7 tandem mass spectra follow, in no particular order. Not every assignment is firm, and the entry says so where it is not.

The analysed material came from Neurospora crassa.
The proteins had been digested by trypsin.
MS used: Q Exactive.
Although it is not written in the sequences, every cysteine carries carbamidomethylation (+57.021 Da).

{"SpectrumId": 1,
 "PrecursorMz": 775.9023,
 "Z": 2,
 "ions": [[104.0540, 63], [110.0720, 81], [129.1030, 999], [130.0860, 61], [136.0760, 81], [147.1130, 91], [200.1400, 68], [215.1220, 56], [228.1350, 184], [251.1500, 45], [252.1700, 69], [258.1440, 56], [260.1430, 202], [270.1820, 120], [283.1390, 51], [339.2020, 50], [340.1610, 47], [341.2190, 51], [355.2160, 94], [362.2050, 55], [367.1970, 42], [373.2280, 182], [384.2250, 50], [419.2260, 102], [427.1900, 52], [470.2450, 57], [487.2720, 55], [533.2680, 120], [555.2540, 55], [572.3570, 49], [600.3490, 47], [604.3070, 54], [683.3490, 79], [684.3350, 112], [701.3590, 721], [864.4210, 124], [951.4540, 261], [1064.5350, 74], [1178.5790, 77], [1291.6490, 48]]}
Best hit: MKLNISYPANGSQK
Posterior probability: 0.99
Could also be: none close
Measured neutral mass: 1549.790 Da
Fragment ions:
  147.1130 y1
  362.2050 y3
  419.2260 y4
  533.2680 y5
  604.3070 y6
  701.3590 y7
  864.4210 y8
  951.4540 y9
  1064.5350 y10
  1178.5790 y11
  1291.6490 y12
  260.1430 b2
  373.2280 b3
  487.2720 b4
  600.3490 b5
  129.1030 y1-H2O
  130.0860 y1-NH3
  258.1440 y2-NH3
  683.3490 y7-H2O
  684.3350 y7-NH3
  355.2160 b3-H2O
  470.2450 b4-NH3
  572.3570 a5
  200.1400 internal LN-CO
  228.1350 internal LN
  283.1390 internal PAN
  340.1610 internal PANG
  341.2190 internal LNI
  555.2540 internal PANGSQ
  104.0540 Imm-M
  136.0760 Imm-Y

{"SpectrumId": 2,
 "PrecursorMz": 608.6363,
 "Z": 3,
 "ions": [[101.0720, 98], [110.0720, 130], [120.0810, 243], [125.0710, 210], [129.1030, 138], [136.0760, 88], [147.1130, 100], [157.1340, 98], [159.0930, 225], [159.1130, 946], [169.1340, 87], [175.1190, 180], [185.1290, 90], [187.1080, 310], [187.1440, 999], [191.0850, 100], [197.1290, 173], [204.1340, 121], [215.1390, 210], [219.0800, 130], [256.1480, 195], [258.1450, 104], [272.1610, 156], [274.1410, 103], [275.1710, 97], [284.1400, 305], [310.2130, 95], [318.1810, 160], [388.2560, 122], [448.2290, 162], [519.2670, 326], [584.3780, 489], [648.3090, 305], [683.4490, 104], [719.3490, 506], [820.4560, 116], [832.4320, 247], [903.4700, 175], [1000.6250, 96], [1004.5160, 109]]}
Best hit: SVSMLSNTTAIAEAWSR
Posterior probability: 0.99
Could also be: none close
Measured neutral mass: 1822.887 Da
Fragment ions:
  175.1190 y1
  448.2290 y3
  519.2670 y4
  648.3090 y5
  832.4320 y7
  903.4700 y8
  1004.5160 y9
  187.1080 b2
  274.1410 b3
  159.1130 a2
  157.1340 internal AI-CO
  185.1290 internal AI
  191.0850 internal SM-CO
  219.0800 internal SM
  159.0930 Imm-W

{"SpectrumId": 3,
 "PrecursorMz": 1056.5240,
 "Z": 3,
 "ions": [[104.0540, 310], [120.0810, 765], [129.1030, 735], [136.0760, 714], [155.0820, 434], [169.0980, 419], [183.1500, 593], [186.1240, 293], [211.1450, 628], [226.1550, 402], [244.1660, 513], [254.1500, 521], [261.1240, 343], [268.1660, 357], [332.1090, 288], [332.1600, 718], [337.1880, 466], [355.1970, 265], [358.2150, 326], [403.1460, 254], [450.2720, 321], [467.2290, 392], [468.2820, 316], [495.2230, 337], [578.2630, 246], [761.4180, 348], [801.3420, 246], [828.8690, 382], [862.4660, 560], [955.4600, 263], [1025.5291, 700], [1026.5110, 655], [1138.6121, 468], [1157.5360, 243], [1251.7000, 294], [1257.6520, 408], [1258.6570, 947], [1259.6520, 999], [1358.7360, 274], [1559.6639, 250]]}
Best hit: YPAYYTPVAMASEDPLFLLYTSGSTGKPK
Posterior probability: 0.90
Could also be: none close
Measured neutral mass: 3166.550 Da
Fragment ions:
  244.1660 y2
  761.4180 y8
  862.4660 y9
  1025.5291 y10
  1138.6121 y11
  1251.7000 y12
  261.1240 b2
  332.1600 b3
  495.2230 b4
  955.4600 b8
  1157.5360 b10
  1559.6639 b14
  129.1030 y1-H2O
  226.1550 y2-H2O
  467.2290 a4
  169.0980 internal PA
  183.1500 internal PL-CO
  186.1240 internal GK
  211.1450 internal PL
  268.1660 internal PVA
  332.1090 internal SED
  358.2150 internal PLF
  403.1460 internal ASED
  104.0540 Imm-M
  120.0810 Imm-F
  136.0760 Imm-Y

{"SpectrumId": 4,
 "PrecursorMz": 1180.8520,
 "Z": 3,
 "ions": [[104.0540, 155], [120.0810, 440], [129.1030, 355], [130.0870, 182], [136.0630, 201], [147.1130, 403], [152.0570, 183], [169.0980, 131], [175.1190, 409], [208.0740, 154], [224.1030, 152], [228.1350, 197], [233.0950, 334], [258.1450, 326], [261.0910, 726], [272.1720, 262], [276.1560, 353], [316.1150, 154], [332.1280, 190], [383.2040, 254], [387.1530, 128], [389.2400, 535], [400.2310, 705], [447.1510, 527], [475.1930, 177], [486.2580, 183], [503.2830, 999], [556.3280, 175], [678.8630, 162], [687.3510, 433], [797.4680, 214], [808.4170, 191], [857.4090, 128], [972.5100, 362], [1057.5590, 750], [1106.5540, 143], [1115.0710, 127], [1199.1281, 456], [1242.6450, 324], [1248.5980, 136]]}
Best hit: FSGGS[+79.9663]GPSSDSPADGLSLQSTAGNRYS[+79.9663]AGLGVPQR
Posterior probability: 0.25
Could also be: FS[+79.9663]GGSGPSSDSPADGLSLQSTAGNRYS[+79.9663]AGLGVPQR [0.25]; FSGGSGPSSDS[+79.9663]PADGLSLQSTAGNRYS[+79.9663]AGLGVPQR [0.10]; FSGGSGPS[+79.9663]SDSPADGLSLQSTAGNRYS[+79.9663]AGLGVPQR [0.10]
The site of the modification is ambiguous.
Measured neutral mass: 3539.534 Da
Fragment ions (first sequence):
  175.1190 y1
  400.2310 y3
  556.3280 y5
  797.4680 y8
  857.4090 y16++
  1106.5540 y21++
  383.2040 y3-NH3
  678.8630 y13-H3PO4++
  808.4170 y16-H3PO4++
  972.5100 y19-H3PO4++
  1057.5590 y21-H3PO4++
  1115.0710 y22-H3PO4++
  1199.1281 y24-H3PO4++
  1242.6450 y25-H3PO4++
  475.1930 b6-H3PO4
  169.0980 internal PA
  228.1350 internal GLG
  258.1450 internal GLS
  387.1530 internal PSSD
  120.0810 Imm-F

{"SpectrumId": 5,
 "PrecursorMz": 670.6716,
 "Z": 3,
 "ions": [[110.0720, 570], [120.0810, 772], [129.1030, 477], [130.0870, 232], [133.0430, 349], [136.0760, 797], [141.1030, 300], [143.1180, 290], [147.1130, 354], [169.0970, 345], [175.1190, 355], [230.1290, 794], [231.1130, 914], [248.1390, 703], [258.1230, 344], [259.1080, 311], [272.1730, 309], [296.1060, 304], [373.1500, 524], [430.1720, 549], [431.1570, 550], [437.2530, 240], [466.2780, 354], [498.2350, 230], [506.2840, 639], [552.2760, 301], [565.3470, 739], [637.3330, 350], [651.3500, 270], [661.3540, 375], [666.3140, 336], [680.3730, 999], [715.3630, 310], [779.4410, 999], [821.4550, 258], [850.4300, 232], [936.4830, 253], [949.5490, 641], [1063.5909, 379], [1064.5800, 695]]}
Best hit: APVIFSHSSAYALCPHPR
Posterior probability: 0.90
Could also be: none close
Measured neutral mass: 2008.993 Da
Fragment ions:
  175.1190 y1
  272.1730 y2
  506.2840 y4
  666.3140 y5
  850.4300 y7
  169.0970 b2
  141.1030 a2
  110.0720 Imm-H
  120.0810 Imm-F
  133.0430 Imm-C(cam)
  136.0760 Imm-Y

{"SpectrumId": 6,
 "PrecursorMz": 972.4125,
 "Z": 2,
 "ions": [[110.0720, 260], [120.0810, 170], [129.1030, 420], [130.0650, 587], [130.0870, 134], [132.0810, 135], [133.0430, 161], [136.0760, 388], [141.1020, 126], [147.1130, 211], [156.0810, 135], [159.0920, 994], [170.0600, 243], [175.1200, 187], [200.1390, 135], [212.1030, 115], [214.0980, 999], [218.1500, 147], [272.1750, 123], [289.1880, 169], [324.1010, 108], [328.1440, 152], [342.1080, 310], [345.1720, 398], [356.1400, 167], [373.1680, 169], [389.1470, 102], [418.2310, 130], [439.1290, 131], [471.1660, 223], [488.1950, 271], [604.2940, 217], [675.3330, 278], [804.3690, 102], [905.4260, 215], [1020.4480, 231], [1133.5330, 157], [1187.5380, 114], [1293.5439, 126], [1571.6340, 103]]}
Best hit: WWDYCLDTEAGEEAAK
Posterior probability: 0.99
Could also be: none close
Measured neutral mass: 1942.810 Da
Fragment ions:
  147.1130 y1
  218.1500 y2
  289.1880 y3
  418.2310 y4
  604.2940 y6
  675.3330 y7
  804.3690 y8
  905.4260 y9
  1020.4480 y10
  1133.5330 y11
  1571.6340 y14
  373.1680 b2
  488.1950 b3
  129.1030 y1-H2O
  130.0870 y1-NH3
  200.1390 y2-H2O
  345.1720 a2
  324.1010 internal YC
  389.1470 internal CLD
  439.1290 internal DYC
  133.0430 Imm-C(cam)
  136.0760 Imm-Y
  159.0920 Imm-W

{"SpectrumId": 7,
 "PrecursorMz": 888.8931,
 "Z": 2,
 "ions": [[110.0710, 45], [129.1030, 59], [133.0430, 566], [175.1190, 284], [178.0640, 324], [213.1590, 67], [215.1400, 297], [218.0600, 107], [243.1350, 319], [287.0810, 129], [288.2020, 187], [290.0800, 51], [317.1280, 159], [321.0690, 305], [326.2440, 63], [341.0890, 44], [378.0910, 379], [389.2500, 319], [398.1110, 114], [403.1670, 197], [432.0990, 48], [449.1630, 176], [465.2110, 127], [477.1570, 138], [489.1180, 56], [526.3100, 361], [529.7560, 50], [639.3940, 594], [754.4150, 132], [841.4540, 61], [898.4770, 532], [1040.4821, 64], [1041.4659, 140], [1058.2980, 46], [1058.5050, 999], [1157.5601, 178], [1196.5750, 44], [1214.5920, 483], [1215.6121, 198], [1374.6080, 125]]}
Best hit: IECCGVCGSDIHTLR
Posterior probability: 0.99
Could also be: none close
Measured neutral mass: 1775.772 Da
Fragment ions:
  175.1190 y1
  288.2020 y2
  389.2500 y3
  526.3100 y4
  639.3940 y5
  754.4150 y6
  841.4540 y7
  898.4770 y8
  1058.5050 y9
  529.7560 y9++
  1157.5601 y10
  1214.5920 y11
  1374.6080 y12
  243.1350 b2
  403.1670 b3
  1040.4821 y9-H2O
  1041.4659 y9-NH3
  1196.5750 y11-H2O
  215.1400 a2
  218.0600 internal CG
  290.0800 internal EC
  317.1280 internal CGV
  321.0690 internal CC
  378.0910 internal CCG
  477.1570 internal CCGV
  110.0710 Imm-H
  133.0430 Imm-C(cam)